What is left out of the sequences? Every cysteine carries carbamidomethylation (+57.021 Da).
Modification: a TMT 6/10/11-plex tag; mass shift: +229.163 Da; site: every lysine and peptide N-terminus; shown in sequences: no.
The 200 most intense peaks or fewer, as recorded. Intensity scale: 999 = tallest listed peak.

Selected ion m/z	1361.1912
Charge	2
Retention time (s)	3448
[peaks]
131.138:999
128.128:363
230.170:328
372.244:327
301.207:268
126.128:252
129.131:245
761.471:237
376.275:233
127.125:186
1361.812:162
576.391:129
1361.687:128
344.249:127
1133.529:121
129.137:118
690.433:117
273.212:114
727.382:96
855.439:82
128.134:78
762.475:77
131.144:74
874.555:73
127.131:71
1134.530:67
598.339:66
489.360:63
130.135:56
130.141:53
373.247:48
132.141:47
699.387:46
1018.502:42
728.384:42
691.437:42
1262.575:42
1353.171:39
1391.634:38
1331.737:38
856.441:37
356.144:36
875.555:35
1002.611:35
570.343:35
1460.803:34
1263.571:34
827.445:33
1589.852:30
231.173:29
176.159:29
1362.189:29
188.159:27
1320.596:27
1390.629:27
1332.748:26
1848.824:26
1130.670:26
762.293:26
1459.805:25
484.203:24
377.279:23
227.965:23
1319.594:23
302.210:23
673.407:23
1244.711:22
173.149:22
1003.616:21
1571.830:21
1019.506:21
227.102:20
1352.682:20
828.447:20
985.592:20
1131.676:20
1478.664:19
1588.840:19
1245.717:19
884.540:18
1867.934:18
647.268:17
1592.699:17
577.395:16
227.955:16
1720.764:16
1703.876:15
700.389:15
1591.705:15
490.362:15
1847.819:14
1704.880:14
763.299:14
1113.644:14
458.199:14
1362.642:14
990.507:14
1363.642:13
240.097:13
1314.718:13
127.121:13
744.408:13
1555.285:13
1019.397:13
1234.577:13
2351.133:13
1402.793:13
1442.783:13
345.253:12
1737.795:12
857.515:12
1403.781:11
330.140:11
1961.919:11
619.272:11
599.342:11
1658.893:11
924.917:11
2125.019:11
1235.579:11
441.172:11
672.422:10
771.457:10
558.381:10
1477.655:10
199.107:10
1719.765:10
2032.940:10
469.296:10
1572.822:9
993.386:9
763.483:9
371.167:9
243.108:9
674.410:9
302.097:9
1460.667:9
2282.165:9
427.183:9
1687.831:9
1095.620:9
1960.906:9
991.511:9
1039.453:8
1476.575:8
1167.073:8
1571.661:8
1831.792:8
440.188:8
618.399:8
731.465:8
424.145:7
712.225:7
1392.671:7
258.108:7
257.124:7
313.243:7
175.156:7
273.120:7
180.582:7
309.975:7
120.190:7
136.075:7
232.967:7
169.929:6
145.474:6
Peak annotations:
reporter 126.128
reporter 127.121
reporter 127.125
reporter 127.131
reporter 128.128
reporter 128.134
reporter 129.131
reporter 129.137
reporter 130.135
reporter 130.141
reporter 131.138
reporter 131.144
reporter isotope 132.141
immonium Y 136.075
internal-PE-CO 199.107
internal-PE 227.102
cleaved tag 230.170
cleaved tag isotope 231.173
internal-EQ-H2O 240.097
internal-NQ 243.108
internal-QQ 257.124
internal-EQ 258.108
internal-ASN 273.120
a_1+ 273.212
b_1+ 301.207
internal-DEG 302.097
b_1+ isotope 302.210
internal-SNQ 330.140
a_2+ 344.249
a_2+ isotope 345.253
internal-PEE 356.144
internal-NQQ 371.167
b_2+ 372.244
b_2+ isotope 373.247
y_1+ 376.275
y_1+ isotope 377.279
internal-APEE 427.183
internal-SNQQ 458.199
b_3+ 469.296
internal-PEEQ 484.203
y_2+ 489.360
y_2+ isotope 490.362
y_3-H2O+ 558.381
a_4+ 570.343
y_3+ 576.391
y_3+ isotope 577.395
b_4+ 598.339
b_4+ isotope 599.342
internal-PEEQY 647.268
y_4-H2O+ 672.422
y_4-NH3+ 673.407
y_4-NH3+ isotope 674.410
y_4+ 690.433
y_4+ isotope 691.437
a_5+ 699.387
a_5+ isotope 700.389
b_5+ 727.382
b_5+ isotope 728.384
y_5+ 761.471
internal-PEEQYD 762.293
y_5+ isotope 762.475
internal-PEEQYD isotope 763.299
y_5+ 2nd isotope 763.483
a_6+ 827.445
a_6+ isotope 828.447
b_6+ 855.439
b_6+ isotope 856.441
y_6+ 874.555
y_6+ isotope 875.555
y_7-NH3+ 985.592
a_7+ 990.507
a_7+ isotope 991.511
y_7+ 1002.611
y_7+ isotope 1003.616
b_7+ 1018.502
b_7+ isotope 1019.506
y_8-NH3+ 1113.644
y_8+ 1130.670
y_8+ isotope 1131.676
b_8+ 1133.529
b_8+ isotope 1134.530
a_9+ 1234.577
a_9+ isotope 1235.579
y_9+ 1244.711
y_9+ isotope 1245.717
b_9+ 1262.575
b_9+ isotope 1263.571
y_10-NH3+ 1314.718
b_10+ 1319.594
b_10+ isotope 1320.596
y_10+ 1331.737
y_10+ isotope 1332.748
precursor-NH3++ 1352.682
a_11+ 1362.642
a_11+ isotope 1363.642
b_11+ 1390.629
b_11+ isotope 1391.634
y_11+ 1402.793
y_12-NH3+ 1442.783
y_12+ 1459.805
y_12+ isotope 1460.803
b_12+ 1477.655
y_13-NH3+ 1571.830
y_13-NH3+ isotope 1572.822
y_13+ 1588.840
y_13+ isotope 1589.852
b_13+ 1591.705
b_13+ isotope 1592.699
y_14+ 1703.876
y_14+ isotope 1704.880
b_14+ 1719.765
b_14+ isotope 1720.764
b_15+ 1847.819
b_15+ isotope 1848.824
b_16+ 1960.906
b_16+ isotope 1961.919
Ranking:
* AAPEEQYDEGASNQQIANSLK, probability 0.99
Mods: only the fixed ones; Elemental formula: C110[13C]8H187N29[15N]2O42; Calculated monoisotopic mass: 2720.3659 Da; Precursor error: +0.7 ppm; Explained intensity: 89%; Bonds covered: 20 of 20; From protein: RE49895p (TwdlD, Q9VBD2); Organism: Drosophila melanogaster; Measured neutral mass: 2720.368 Da; Stretches of unproven order: none

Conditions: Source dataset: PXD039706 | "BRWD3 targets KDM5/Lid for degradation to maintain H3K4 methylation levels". The sample material stems from Drosophila melanogaster. Experimental condition: material: embryos; time: 18-24 h after egg laying; extract: anti-HA immunoprecipitation; mixed conditions: BRWD3-HA IP and Oregon-R control IP, 3 replicates each. Peptides were produced with trypsin as the protease. Spectra from Orbitrap Fusion, fragmentation method HCD.